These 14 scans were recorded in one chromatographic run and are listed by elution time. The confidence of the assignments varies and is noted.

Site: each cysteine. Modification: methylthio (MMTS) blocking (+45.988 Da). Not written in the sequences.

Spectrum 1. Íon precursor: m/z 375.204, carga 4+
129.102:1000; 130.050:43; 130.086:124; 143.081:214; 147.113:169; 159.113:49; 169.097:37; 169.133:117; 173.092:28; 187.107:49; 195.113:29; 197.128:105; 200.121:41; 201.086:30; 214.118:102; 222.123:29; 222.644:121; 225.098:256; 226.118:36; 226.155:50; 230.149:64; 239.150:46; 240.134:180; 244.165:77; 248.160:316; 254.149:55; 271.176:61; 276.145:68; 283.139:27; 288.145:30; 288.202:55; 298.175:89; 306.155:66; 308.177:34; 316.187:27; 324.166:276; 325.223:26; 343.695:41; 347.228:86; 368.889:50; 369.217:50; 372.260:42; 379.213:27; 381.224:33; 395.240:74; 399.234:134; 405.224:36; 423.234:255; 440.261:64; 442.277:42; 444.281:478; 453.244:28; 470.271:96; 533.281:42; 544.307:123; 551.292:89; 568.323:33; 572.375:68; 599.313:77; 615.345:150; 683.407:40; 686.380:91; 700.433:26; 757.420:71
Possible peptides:
1. K[Methyl]QQAEAAAAAGDKPK - 80%
Fragment annotation: 129.102 y1-H2O | 147.113 y1 | 615.345 y6 | 399.234 b3 | 130.086 y1-NH3 | 544.307 y5 | 214.118 internal-AAA | 470.271 b4 | 686.380 y7 | 244.165 y2 | 599.313 b5 | 757.420 y8 | 271.176 b2 | 254.149 b2-NH3 | 226.155 y2-H2O | 442.277 a4 | 372.260 y3 | 200.121 b3²⁺ | 343.695 y7²⁺ | 308.177 y6²⁺ | 381.224 b3-H2O | 453.244 b4-NH3 | 379.213 y8²⁺

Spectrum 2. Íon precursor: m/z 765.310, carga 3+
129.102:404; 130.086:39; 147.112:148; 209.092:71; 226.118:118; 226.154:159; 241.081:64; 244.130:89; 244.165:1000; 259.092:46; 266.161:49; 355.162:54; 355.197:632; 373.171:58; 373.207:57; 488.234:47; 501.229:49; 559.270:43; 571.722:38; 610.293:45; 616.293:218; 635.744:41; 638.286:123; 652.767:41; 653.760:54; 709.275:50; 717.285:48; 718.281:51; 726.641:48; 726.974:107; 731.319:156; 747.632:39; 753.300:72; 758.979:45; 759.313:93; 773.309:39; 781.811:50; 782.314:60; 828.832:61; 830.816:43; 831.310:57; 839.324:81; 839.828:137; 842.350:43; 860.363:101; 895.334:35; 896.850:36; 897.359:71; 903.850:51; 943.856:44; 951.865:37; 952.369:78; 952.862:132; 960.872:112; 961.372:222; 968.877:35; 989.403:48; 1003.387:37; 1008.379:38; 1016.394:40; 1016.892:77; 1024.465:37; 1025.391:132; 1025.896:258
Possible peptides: unidentified

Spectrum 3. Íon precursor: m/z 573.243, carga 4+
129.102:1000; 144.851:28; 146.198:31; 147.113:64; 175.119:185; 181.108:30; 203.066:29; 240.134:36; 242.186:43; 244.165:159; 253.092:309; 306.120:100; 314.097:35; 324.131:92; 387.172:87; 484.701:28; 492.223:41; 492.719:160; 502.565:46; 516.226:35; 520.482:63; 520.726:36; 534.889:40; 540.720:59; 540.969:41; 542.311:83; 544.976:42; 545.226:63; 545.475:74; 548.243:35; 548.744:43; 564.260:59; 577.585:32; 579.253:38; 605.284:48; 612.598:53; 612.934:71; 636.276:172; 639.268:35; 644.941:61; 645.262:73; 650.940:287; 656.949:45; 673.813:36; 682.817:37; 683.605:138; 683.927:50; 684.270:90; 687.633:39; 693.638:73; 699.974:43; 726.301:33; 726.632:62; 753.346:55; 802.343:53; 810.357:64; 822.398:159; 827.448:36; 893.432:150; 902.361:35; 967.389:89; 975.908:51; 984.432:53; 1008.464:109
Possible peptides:
1. IKDSEDSAHRS[Phospho]PGGHGSAMDR - 90%
2. IKDSEDS[Phospho]AHRSPGGHGSAMDR - 5%
Fragment annotation under the best match: 175.119 y1 | 636.276 y6 | 492.719 y10²⁺ | 683.605 y19³⁺ | 967.389 y18²⁺ | 387.172 y7²⁺ | 545.475 y20⁴⁺ M+2 | 645.262 y18³⁺ | 810.357 y16-H3PO4²⁺ | 545.226 y20⁴⁺ M+1 | 726.632 y20³⁺ M+1 | 984.432 y10 | 975.908 y19-H3PO4²⁺ | 605.284 y12-H3PO4²⁺ | 242.186 b2 | 544.976 y20⁴⁺ | 492.223 y4 | 534.889 y15³⁺ | 579.253 y5 | 673.813 y13-H3PO4²⁺ | 726.301 y20³⁺

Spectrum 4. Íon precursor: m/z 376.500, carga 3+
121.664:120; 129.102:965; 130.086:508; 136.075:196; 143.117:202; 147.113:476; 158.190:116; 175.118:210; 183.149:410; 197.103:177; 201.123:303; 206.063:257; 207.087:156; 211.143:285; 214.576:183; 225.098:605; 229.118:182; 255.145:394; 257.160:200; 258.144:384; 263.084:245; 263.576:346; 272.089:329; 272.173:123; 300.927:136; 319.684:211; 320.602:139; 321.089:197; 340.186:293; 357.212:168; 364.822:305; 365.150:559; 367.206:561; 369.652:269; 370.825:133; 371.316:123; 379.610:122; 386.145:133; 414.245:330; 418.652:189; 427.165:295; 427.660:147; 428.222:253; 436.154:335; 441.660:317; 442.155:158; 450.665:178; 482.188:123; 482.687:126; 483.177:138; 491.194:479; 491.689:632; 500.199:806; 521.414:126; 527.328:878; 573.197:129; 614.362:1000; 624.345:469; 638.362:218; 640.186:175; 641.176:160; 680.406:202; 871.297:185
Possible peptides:
1. KVEIDDDQK, carrying a calcium ion in place of two protons (+37.947 Da) at an undetermined site - 90%
Fragment annotation: 129.102 y1-H2O | 500.199 y8²⁺ | 491.689 y8-NH3²⁺ | 130.086 y1-NH3 | 491.194 b8²⁺ | 147.113 y1 | 258.144 y2-NH3 | 263.576 y4-NH3²⁺ | 272.089 y4²⁺ | 441.660 y7-H2O²⁺ | 201.123 internal-VE-CO | 427.165 b7²⁺ | 340.186 b3-NH3 | 211.143 b2-NH3 | 206.063 y3-NH3²⁺ | 263.084 y4-H2O²⁺ | 257.160 y2-H2O | 321.089 y5-NH3²⁺ | 418.652 b7-NH3²⁺ | 214.576 y3²⁺ | 229.118 internal-VE | 450.665 y7²⁺ | 640.186 y5-H2O | 357.212 b3 | 641.176 y5-NH3 | 442.155 y7-NH3²⁺ | 370.825 precursor-NH3³⁺ | 386.145 y6²⁺ | 482.687 b8-H2O²⁺ M+1 | 482.188 b8-H2O²⁺

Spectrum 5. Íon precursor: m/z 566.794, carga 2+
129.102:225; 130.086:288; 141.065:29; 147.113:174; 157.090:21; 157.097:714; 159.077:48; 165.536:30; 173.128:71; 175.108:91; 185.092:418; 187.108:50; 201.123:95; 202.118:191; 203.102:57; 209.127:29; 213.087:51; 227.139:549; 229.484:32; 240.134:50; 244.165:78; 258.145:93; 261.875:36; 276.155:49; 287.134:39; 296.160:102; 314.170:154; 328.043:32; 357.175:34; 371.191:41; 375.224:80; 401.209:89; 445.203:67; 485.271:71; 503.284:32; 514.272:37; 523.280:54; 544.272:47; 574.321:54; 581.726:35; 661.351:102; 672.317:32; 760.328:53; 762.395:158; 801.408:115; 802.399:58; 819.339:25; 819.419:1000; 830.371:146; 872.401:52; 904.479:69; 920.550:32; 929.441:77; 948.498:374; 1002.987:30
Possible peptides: no reliable match

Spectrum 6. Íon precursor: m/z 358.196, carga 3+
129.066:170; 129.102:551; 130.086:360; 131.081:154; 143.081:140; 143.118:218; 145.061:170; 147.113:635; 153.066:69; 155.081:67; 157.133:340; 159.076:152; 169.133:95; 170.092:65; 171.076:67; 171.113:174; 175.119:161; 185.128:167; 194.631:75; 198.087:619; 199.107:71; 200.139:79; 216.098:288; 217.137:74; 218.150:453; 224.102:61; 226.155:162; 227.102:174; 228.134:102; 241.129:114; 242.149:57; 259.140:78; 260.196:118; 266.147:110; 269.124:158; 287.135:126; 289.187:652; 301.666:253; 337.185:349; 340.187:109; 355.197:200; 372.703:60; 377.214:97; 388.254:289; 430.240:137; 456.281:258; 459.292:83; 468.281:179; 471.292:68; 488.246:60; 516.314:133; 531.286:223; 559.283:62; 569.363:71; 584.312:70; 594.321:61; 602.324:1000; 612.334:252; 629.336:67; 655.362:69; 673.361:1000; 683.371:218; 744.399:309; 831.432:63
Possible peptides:
1. IAGSAAAT[Dehydrated]ATTR - 45%
2. IAGSAAATAT[Dehydrated]TR - 15%
3. IAGSAAATATT[Dehydrated]R - 15%
Fragment annotation under the best match: 602.324 y6 | 673.361 y7 | 198.087 internal-AGS-H2O | 337.185 y7²⁺ | 157.133 a2 | 744.399 y8 | 216.098 internal-AGS | 301.666 y6²⁺ | 531.286 y5 | 185.128 b2 | 175.119 y1 | 430.240 y4-H2O | 287.135 internal-AGSA | 266.147 y5²⁺ | 377.214 y3 | 259.140 y2-NH3 | 584.312 y6-H2O | 831.432 y9 | 372.703 y8²⁺ | 242.149 b3

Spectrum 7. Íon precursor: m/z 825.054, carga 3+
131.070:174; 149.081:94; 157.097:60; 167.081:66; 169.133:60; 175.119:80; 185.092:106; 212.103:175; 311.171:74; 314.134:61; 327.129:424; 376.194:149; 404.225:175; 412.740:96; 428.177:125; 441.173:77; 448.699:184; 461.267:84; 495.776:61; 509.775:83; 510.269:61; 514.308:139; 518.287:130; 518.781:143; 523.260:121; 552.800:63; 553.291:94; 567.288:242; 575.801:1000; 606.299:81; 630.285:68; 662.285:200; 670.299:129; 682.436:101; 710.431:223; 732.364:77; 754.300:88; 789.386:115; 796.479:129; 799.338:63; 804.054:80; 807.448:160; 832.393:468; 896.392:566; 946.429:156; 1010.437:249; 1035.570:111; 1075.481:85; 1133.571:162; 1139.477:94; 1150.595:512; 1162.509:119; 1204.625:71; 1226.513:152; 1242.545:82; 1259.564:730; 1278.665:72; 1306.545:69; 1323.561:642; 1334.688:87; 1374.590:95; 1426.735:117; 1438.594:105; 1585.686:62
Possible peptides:
1. TGR[Methyl]GKPVNPNDPSENPEM[Oxidation]FGGSR - 50%
2. TGRGK[Methyl]PVNPNDPSENPEM[Oxidation]FGGSR - 35%
Fragment annotation under the best match: 575.801 b11²⁺ | 1259.564 y12-CH4SO | 1323.561 y12 | 896.392 y8 | 1150.595 b11 | 832.393 y8-CH4SO | 327.129 internal-PND | 1010.437 y9 | 567.288 b11-NH3²⁺ | 710.431 b7 | 662.285 y12²⁺ | 448.699 y8²⁺ | 212.103 internal-NP | 404.225 b8-NH3²⁺ | 1133.571 b11-NH3 | 807.448 b8-NH3 | 1226.513 y11 | 376.194 y4 | 514.308 b5 | 518.287 b10²⁺ | 670.299 y6 | 428.177 internal-PSEN | 523.260 y5 | 1162.509 y11-CH4SO | 789.386 b15²⁺ | 1035.570 b10 | 185.092 internal-PS | 1438.594 y13 | 682.436 a7 | 412.740 b8²⁺ | 1374.590 y13-CH4SO | 1139.477 y10 | 1334.688 b13 | 1075.481 y10-CH4SO | 461.267 b9²⁺ | 509.775 b10-NH3²⁺ | 606.299 y6-CH4SO | 175.119 y1 | 441.173 internal-NPND | 732.364 b14²⁺ | 311.171 internal-PVN | 1306.545 y12-NH3 | 630.285 y12-CH4SO²⁺ | 167.081 internal-PS-H2O | 799.338 y7 | 1585.686 y15-CH4SO | 314.134 internal-PSE | 157.097 internal-PS-CO

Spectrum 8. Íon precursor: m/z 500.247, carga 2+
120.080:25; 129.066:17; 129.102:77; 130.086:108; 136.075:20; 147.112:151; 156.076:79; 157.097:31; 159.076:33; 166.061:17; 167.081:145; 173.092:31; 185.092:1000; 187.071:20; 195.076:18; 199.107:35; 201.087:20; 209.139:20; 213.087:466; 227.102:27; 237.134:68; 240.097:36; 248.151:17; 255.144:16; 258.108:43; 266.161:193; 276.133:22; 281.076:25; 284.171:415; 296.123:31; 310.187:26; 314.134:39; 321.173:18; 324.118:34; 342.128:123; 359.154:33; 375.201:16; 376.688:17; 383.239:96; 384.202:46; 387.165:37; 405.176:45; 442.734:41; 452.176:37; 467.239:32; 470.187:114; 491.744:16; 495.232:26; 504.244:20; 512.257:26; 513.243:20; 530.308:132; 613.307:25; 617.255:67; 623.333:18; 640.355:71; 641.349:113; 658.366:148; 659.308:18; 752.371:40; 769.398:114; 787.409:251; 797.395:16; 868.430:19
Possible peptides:
1. [Delta:H(2)C(2)]-DAEQFVHK - 70%
Fragment annotation: 185.092 a2 | 213.087 b2 | 284.171 y2 | 787.409 y6 | 266.161 y2-H2O | 147.112 y1 | 658.366 y5 | 530.308 y4 | 342.128 b3 | 769.398 y6-H2O | 470.187 b4 | 130.086 y1-NH3 | 383.239 y3 | 129.102 y1-H2O | 237.134 internal-VH | 617.255 b5 | 384.202 internal-FVH | 405.176 internal-EQF | 258.108 internal-EQ | 314.134 a3 | 387.165 internal-EQF-H2O | 452.176 b4-H2O | 240.097 internal-EQ-H2O | 324.118 b3-H2O | 173.092 internal-AE-CO | 512.257 internal-QFVH | 120.080 immonium F | 276.133 internal-QF | 201.087 internal-AE | 504.244 internal-EQFV | 209.139 internal-VH-CO | 195.076 b2-H2O | 321.173 y5-NH3²⁺ | 375.201 internal-QFV

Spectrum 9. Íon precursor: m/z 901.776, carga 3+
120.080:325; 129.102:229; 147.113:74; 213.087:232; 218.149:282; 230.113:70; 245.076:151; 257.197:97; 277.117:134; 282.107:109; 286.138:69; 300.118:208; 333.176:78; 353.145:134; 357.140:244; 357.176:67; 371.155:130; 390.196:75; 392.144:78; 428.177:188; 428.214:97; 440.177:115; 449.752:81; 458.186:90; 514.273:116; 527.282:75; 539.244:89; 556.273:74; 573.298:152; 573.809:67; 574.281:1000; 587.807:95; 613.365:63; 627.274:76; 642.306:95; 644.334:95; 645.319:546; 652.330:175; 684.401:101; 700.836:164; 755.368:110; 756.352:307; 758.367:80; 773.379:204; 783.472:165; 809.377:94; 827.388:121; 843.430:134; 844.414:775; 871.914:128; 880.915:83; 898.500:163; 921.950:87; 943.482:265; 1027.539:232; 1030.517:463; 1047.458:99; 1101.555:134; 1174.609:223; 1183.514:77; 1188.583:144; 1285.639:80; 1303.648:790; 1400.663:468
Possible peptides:
1. KKPTSAAVDEFEPDSASVAQAPSGN[Deamidated]AK - 99%
Fragment annotation: 574.281 y6 | 1303.648 b12 | 844.414 y9 | 645.319 y7 | 1400.663 y15 | 1030.517 y11 | 120.080 immonium F | 756.352 y8-NH3 | 218.149 y2 | 943.482 y10 | 357.140 internal-PSGN[Deamidated] | 213.087 internal-PD | 1027.539 b10 | 129.102 b2²⁺ | 1174.609 b11 | 300.118 internal-PDS | 773.379 y8 | 428.177 internal-PSGN[Deamidated]A | 652.330 b12²⁺ | 783.472 b8 | 700.836 y15²⁺ | 898.500 b9 | 245.076 internal-DE | 1188.583 y13 | 277.117 internal-EF | 1101.555 y12 | 371.155 internal-PDSA | 871.914 b17-H2O²⁺ | 827.388 y9-NH3 | 514.273 b10²⁺ | 755.368 y8-H2O | 282.107 internal-PDS-H2O | 684.401 b7 | 257.197 b2 | 428.214 internal-PTSAA | 587.807 b11²⁺ | 458.186 internal-PDSAS | 880.915 b17²⁺ | 449.752 b9²⁺ | 758.367 b14²⁺ | 1285.639 b12-H2O | 392.144 internal-DEF | 333.176 y3 | 527.282 internal-PTSAAV | 390.196 y4 | 147.113 y1 | 556.273 y6-H2O | 230.113 y5-H2O²⁺ | 286.138 internal-PTS | 357.176 internal-PTSA | 613.365 b6

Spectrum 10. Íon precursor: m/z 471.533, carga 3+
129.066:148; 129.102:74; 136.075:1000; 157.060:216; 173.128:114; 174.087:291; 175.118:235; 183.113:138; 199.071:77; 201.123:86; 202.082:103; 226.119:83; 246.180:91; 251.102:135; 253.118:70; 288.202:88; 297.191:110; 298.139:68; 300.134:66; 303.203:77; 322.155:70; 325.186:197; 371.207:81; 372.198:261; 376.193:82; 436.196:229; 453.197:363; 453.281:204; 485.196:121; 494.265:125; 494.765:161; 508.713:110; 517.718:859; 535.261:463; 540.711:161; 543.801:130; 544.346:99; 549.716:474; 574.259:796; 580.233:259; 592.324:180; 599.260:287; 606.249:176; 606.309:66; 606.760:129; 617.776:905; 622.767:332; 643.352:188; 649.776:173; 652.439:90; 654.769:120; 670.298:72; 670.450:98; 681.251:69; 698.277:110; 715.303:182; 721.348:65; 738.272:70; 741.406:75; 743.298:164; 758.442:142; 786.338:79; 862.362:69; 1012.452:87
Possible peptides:
1. NSLENYAYNM[Oxidation]R with a sodium ion in place of a proton (+21.982 Da); the site is not settled - 90%
Fragment annotation: 136.075 immonium Y | 617.776 y10-CH4SO²⁺ | 517.718 y8-CH4SO²⁺ | 549.716 y8²⁺ | 535.261 y4-CH4SO | 174.087 a2 | 599.260 y4 | 372.198 y3-CH4SO | 580.233 b5 | 175.118 y1 | 436.196 y3 | 715.303 a6 | 649.776 y10²⁺ | 743.298 b6 | 540.711 y8-H2O²⁺ | 202.082 b2 | 670.298 y5 | 322.155 y2 | 298.139 b3-NH3 | 300.134 y4²⁺

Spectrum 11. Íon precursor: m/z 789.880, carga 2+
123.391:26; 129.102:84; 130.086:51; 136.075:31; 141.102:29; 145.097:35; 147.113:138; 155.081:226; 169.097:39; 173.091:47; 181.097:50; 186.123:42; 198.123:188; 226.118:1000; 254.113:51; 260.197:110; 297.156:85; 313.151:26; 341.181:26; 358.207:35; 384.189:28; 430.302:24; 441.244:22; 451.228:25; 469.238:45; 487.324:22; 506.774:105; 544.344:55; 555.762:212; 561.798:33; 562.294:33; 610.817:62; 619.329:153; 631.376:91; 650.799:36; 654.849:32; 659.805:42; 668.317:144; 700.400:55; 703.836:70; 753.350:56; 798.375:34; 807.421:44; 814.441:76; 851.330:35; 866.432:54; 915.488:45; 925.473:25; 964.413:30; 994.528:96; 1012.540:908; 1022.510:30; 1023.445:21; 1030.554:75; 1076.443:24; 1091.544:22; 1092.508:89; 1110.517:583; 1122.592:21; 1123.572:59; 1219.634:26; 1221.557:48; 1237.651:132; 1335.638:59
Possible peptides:
1. ATAPQPTNS[Phospho]SGGGILK - 95%
Fragment annotation: 226.118 b3-H2O | 1012.540 y11-H3PO4 | 1110.517 y11 | 155.081 b2-H2O | 555.762 y11²⁺ | 619.329 y13-H3PO4²⁺ | 668.317 y13²⁺ | 147.113 y1 | 1237.651 y13-H3PO4 | 260.197 y2 | 506.774 y11-H3PO4²⁺ | 631.376 y7 | 1092.508 y11-H2O | 297.156 internal-APQ | 129.102 y1-H2O | 814.441 y9-H3PO4 | 703.836 y14²⁺ | 1335.638 y13 | 700.400 y8-H3PO4 | 544.344 y6 | 130.086 y1-NH3 | 1221.557 y12-NH3 | 173.091 b2 | 915.488 y10-H3PO4 | 469.238 b5 | 659.805 y13-NH3²⁺ | 169.097 internal-AP | 145.097 a2 | 798.375 y8 | 654.849 y14-H3PO4²⁺ | 141.102 internal-AP-CO | 313.151 internal-PTN | 341.181 b4 | 451.228 b5-H2O | 430.302 y4 | 487.324 y5 | 441.244 a5

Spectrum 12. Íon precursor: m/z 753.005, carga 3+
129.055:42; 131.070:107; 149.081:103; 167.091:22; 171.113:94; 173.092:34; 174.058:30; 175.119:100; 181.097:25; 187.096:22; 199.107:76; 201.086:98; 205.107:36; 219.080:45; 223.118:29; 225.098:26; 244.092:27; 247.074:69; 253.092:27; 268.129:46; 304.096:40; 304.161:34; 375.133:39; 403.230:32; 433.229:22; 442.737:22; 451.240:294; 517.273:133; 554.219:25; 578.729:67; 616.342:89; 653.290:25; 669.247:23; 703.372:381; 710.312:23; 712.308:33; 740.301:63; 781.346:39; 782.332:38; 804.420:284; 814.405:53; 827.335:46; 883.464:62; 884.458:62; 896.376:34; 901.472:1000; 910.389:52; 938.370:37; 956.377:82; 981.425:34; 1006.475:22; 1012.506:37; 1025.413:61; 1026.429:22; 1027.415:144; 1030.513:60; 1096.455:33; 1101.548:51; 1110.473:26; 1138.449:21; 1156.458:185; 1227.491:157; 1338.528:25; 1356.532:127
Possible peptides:
1. MN[Deamidated]GALDHSEAEAEPTSVNVER - 98%
Fragment annotation: 901.472 y8 | 703.372 y6 | 451.240 y8²⁺ | 804.420 y7 | 1156.458 b11 | 1227.491 b12 | 1027.415 b10 | 517.273 y4 | 1356.532 b13 | 175.119 y1 | 201.086 internal-EA | 171.113 internal-PT-CO | 616.342 y5 | 956.377 b9 | 199.107 internal-PT | 247.074 b2 | 578.729 b11²⁺ | 740.301 b7 | 883.464 y8-H2O | 1030.513 y9 | 1101.548 y10 | 827.335 b8 | 219.080 a2 | 304.096 b3 | 375.133 b4 | 938.370 b9-H2O | 1012.506 y9-H2O | 304.161 y2 | 173.092 internal-EA-CO | 712.308 a7 | 403.230 y3 | 253.092 internal-DH | 244.092 internal-N[Deamidated]GA | 225.098 internal-HS | 181.097 internal-PT-H2O | 1338.528 b13-H2O | 1138.449 b11-H2O

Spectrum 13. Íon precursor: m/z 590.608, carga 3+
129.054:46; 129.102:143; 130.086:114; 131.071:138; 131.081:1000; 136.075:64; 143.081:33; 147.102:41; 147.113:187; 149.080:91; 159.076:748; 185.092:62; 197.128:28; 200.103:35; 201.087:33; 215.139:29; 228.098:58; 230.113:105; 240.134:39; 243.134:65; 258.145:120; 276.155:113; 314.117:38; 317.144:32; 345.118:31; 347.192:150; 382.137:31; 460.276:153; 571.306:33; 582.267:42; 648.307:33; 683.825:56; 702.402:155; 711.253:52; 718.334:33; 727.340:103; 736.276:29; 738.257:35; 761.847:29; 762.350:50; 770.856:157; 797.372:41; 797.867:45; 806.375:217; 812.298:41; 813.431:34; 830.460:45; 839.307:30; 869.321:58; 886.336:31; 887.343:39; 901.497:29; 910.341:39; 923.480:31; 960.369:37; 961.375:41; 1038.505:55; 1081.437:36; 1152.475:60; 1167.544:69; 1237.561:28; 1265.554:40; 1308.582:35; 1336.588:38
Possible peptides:
1. SAASSAQEDAQLELAEK plus a sodium ion in place of a proton (+21.982 Da), site not determined - 90%
Fragment annotation: 131.081 a2 | 159.076 b2 | 806.375 y15²⁺ | 147.113 y1 | 770.856 y14²⁺ | 702.402 y6 | 460.276 y4 | 347.192 y3 | 129.102 y1-H2O | 258.145 y2-H2O | 130.086 y1-NH3 | 276.155 y2 | 230.113 b3 | 727.340 y13²⁺ | 1167.544 y10 | 243.134 internal-LE | 869.321 b9 | 683.825 y12²⁺ | 1038.505 y9 | 762.350 y14-NH3²⁺ | 830.460 y7 | 797.867 y15-NH3²⁺ | 797.372 y15-H2O²⁺ | 200.103 internal-AQ | 813.431 y7-NH3 | 143.081 internal-AA | 571.306 y5-H2O | 648.307 y11²⁺ | 718.334 y13-H2O²⁺ | 201.087 internal-AE | 317.144 b4 | 215.139 internal-LE-CO | 901.497 y8 | 761.847 y14-H2O²⁺

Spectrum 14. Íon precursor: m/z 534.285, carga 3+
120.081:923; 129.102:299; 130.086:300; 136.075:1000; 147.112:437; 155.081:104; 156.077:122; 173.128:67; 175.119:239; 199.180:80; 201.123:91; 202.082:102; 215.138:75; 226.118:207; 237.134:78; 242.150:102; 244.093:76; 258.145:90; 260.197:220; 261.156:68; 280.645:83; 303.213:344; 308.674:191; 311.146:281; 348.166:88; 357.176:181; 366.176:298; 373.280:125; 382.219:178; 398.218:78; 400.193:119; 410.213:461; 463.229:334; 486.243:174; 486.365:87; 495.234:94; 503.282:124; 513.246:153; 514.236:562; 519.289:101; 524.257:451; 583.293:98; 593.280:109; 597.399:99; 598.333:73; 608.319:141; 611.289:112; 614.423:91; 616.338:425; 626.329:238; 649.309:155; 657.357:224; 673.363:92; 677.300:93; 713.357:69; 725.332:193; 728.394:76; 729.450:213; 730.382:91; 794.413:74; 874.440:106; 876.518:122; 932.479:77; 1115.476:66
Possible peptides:
1. RN[Ammonia-loss]GVNSNFDQLLLK - 70%
Fragment annotation: 120.081 immonium F | 410.213 b4 | 524.257 b5 | 147.112 y1 | 130.086 y1-NH3 | 129.102 y1-H2O | 311.146 b3 | 260.197 y2 | 729.450 y6 | 725.332 b7 | 357.176 internal-DQL | 382.219 a4 | 373.280 y3 | 876.518 y7 | 156.077 b3²⁺ | 611.289 b6 | 593.280 b6-H2O | 597.399 y5-NH3 | 583.293 a6 | 614.423 y5 | 486.365 y4 | 1115.476 b10

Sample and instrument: Sample source (organism): Marchantia polymorpha. The digesting enzyme was trypsin. Instrument: Orbitrap Exploris 480; fragmentation: HCD.